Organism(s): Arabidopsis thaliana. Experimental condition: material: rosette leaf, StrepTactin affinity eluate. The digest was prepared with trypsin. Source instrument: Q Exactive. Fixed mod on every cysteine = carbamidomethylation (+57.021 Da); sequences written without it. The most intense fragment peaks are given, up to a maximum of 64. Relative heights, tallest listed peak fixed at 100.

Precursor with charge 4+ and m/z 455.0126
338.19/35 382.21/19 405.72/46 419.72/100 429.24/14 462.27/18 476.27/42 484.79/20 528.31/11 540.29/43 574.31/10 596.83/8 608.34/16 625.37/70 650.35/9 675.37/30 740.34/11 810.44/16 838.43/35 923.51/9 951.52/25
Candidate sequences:
  HRLGPNYLQLPVNAPK, probability 0.90
Modifications: none; Molecular formula: C83H133N25O21; Error: +5.8 ppm; Explained intensity: 79%; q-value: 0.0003; Measured neutral mass: 1816.021 Da
Matched peaks:
429.24 → y4
528.31 → y5
625.37 → y6
675.37 → b6
338.19 → b6^2
838.43 → b7
419.72 → b7^2
951.52 → b8
476.27 → b8^2
540.29 → b9^2
596.83 → b10^2
608.34 → y6-NH3
810.44 → a7
382.21 → int(LGPN)